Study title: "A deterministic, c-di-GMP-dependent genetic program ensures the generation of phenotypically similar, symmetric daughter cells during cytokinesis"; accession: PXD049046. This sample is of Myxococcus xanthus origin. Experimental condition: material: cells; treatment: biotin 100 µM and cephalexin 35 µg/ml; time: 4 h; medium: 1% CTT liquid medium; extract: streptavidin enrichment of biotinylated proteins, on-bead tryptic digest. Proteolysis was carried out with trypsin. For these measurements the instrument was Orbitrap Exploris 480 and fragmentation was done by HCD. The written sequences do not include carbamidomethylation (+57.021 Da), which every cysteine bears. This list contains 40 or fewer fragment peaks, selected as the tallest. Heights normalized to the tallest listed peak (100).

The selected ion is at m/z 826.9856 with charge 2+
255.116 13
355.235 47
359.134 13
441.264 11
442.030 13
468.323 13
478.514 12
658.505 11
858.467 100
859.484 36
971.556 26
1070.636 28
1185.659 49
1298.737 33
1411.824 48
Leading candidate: IQLLDVIPMAIGLEK
How sure: probable, 90%
Modifications: none
Molecular formula: C76H133N17O21S
Theoretical neutral mass: 1651.9583 Da
Share of listed intensity explained: 76%
Backbone bonds with an ion: 6 of 14
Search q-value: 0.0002
Measured neutral mass: 1651.957 Da
Residues whose order the peaks leave open: I1-Q2, P8-K15
Interpreted peaks: 355.235 [b3] | 468.323 [b4] | 858.467 [y8] | 971.556 [y9] | 1070.636 [y10] | 1185.659 [y11] | 1298.737 [y12] | 1411.824 [y13]